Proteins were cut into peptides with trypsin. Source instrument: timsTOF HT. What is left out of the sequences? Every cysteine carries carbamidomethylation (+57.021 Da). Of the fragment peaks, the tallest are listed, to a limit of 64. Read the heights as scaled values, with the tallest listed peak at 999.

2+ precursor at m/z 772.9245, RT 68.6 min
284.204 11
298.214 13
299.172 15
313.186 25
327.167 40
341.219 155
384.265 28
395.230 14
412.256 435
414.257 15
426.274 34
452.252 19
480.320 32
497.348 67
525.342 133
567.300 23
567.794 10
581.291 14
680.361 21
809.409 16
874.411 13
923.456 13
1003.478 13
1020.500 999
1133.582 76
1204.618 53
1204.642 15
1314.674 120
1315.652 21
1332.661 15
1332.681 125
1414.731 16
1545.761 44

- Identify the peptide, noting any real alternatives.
  IVQAIPNEVESFAK - confident, 99%

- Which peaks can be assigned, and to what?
  1020.500	y9
412.256	b4
341.219	b3
525.342	b5
1332.681	y12
1314.674	y12-H2O
1133.582	y10
497.348	a5
1204.618	y11
313.186	internal-QAI
567.300	y10^2
1315.652	y12-NH3
680.361	y6
452.252	y4
809.409	y7
1414.731	y13-NH3
299.172	internal-VQA
395.230	b4-NH3
581.291	y5
1003.478	y9-NH3
923.456	y8

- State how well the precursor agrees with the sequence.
  Error in ppm: +6.4 (calculated m/z 772.9196).

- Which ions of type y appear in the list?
  y4, y5, y6, y7, y8, y9, y10, y11 and y12.

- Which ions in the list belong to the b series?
  b3, b4 and b5.